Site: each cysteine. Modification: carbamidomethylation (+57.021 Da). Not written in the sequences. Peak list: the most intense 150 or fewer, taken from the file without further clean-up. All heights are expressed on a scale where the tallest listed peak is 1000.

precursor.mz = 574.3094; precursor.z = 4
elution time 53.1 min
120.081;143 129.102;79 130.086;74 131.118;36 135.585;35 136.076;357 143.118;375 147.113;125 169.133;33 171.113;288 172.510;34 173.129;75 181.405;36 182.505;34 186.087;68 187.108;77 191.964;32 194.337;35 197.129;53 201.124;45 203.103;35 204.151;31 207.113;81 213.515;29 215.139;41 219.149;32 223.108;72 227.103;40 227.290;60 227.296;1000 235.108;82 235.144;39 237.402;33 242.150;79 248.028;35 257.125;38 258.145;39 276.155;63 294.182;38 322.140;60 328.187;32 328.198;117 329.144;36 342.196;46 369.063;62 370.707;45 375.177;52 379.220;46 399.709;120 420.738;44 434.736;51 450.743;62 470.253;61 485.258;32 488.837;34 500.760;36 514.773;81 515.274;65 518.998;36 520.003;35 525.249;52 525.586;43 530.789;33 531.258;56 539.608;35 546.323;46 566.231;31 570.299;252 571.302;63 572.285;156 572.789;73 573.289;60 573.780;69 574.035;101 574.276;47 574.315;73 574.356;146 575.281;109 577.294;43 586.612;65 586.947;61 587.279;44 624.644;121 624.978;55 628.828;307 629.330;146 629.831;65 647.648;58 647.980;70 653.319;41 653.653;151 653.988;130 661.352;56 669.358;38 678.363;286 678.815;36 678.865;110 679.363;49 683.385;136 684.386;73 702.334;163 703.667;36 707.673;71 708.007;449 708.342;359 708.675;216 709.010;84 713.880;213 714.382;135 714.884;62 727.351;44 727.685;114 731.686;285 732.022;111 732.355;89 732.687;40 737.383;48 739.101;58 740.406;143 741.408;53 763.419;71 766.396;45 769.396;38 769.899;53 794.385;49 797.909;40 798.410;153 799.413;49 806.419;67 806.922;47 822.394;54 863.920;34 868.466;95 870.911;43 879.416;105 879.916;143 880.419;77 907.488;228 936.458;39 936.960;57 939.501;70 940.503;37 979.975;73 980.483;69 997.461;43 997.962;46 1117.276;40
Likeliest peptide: LRGQDLGQAVLDAGHSVSTLEK
Probability correct: 99%
Other contenders: none close
Theoretical neutral mass: 2293.2026 Da
Mass error: +2.6 ppm
Backbone bonds with an ion: 13 of 21
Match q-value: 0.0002
Protein: Laminin subunit alpha-5 (LAMA5, O15230)
Location: 2667-2688
Organism: Homo sapiens
Cleavage: one end was not made by the enzyme
Residues the ladder does not order: L1-D5, S16-L20
Fragment matches:
  129.102 y1-H2O
  130.086 y1-NH3
  147.113 y1
  257.125 internal GQA
  258.145 y2-H2O
  276.155 y2
  328.187 internal VLD
  342.196 b6++
  370.707 b7++
  434.736 b8++
  450.743 y8++
  470.253 b9++
  514.773 y10++
  515.274 y10++ M+1
  570.299 b5
  571.302 b5 M+1
  572.285 y11++
  572.789 y11++ M+1
  573.289 y11++ M+2
  628.828 y12++
  629.330 y12++ M+1
  629.831 y12++ M+2
  669.358 b13++
  678.363 y13++
  678.865 y13++ M+1
  679.363 y13++ M+2
  683.385 b6
  684.386 b6 M+1
  713.880 y14++
  714.382 y14++ M+1
  714.884 y14++ M+2
  740.406 b7
  741.408 b7 M+1
  763.419 y7
  766.396 b15++
  769.396 y15-NH3++
  769.899 y15-NH3++ M+1
  797.909 y16-NH3++
  806.419 y16++
  806.922 y16++ M+1
  868.466 b8
  939.501 b9
  940.503 b9 M+1

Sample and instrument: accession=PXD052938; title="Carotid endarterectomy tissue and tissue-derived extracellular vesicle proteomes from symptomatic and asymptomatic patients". Origin (species): Homo sapiens. Proteolytic enzyme: trypsin. Tandem mass spectra were obtained on Orbitrap Exploris 480 by means of HCD fragmentation.